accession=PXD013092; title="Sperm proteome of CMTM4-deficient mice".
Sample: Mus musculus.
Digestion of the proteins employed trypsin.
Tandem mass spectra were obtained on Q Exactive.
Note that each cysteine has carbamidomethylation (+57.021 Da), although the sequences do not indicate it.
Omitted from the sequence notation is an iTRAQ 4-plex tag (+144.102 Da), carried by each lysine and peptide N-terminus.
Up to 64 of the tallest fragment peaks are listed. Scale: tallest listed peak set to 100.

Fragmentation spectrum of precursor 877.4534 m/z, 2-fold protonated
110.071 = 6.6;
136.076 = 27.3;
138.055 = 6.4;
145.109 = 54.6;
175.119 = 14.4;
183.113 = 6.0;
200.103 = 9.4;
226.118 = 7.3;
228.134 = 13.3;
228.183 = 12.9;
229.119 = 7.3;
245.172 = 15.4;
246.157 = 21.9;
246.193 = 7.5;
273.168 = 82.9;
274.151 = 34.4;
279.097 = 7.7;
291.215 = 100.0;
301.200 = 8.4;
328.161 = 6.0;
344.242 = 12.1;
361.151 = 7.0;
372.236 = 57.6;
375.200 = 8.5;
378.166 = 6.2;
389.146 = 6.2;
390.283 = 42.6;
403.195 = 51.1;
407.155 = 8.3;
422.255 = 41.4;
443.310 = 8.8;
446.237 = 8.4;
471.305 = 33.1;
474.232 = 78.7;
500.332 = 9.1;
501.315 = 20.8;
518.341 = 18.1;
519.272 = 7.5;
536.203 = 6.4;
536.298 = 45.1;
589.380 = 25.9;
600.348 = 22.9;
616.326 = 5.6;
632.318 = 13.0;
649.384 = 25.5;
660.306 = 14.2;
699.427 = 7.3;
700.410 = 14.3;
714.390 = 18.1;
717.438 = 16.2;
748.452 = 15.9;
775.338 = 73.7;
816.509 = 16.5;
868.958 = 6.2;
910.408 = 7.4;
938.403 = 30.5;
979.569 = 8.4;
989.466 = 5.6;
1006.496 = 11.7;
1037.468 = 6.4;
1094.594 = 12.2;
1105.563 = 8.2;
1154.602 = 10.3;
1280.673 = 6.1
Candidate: EEAWDYVQAQVK
Match probability: 0.99
Not ruled out: none found
PTMs: only the fixed ones | Calculated monoisotopic mass: 1752.8926 Da | Share of listed intensity explained: 58% | Bond coverage: 11 of 11 | Measured neutral mass: 1752.892 Da
Assigned peaks:
* 291.215 = y1
* 474.232 = b3
* 775.338 = b5
* 145.109 = intact tag
* 403.195 = b2
* 390.283 = y2
* 274.151 = b1
* 938.403 = b6
* 136.076 = Y immonium
* 589.380 = y4
* 246.157 = a1
* 501.315 = y3-NH3
* 518.341 = y3
* 816.509 = y6
* 717.438 = y5
* 700.410 = y5-NH3
* 660.306 = b4
* 228.134 = int(VQ)
* 632.318 = a4
* 1094.594 = y8
* 200.103 = int(QA)
* 500.332 = y3-H2O
* 375.200 = a2
* 446.237 = a3
* 979.569 = y7
* 279.097 = int(DY)
* 910.408 = a6
* 1037.468 = b7
* 378.166 = int(DYV)
* 1280.673 = y9
* 328.161 = int(QAQ)